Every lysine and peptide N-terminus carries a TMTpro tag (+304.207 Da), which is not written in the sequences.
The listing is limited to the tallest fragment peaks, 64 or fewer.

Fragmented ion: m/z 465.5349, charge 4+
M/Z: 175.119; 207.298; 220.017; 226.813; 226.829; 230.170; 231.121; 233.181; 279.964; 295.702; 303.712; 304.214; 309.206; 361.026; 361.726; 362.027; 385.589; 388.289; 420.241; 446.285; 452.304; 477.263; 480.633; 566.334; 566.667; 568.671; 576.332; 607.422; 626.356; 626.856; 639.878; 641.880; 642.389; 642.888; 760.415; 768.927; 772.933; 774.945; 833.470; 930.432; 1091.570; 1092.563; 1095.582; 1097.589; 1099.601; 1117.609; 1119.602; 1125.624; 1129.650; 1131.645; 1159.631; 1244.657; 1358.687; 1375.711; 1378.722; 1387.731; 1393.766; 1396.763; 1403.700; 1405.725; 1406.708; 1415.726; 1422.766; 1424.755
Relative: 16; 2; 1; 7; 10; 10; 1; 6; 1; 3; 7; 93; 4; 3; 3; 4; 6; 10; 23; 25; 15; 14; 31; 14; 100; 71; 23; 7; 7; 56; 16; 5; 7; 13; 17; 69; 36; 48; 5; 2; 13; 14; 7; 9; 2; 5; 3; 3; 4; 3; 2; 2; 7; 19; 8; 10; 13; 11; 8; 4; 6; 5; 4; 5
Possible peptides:
1. DGVEKDKR: secure
PTMs: only the fixed ones
Formula: C62[13C]21H142N16[15N]6O24
Theoretical neutral mass: 1858.1094 Da
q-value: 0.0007
Neutral mass: 1858.110 Da
Order not shown by the fragments: none
Explained peaks:
175.119 y1
607.422 y2
304.214 y2^2
361.726 y3^2
385.589 y4^3
480.633 y7^3
420.241 b1
477.263 b2
576.332 b3
626.856 b6^2
295.702 y2-NH3^2

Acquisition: Protease: trypsin. Instrument = Orbitrap Fusion Lumos.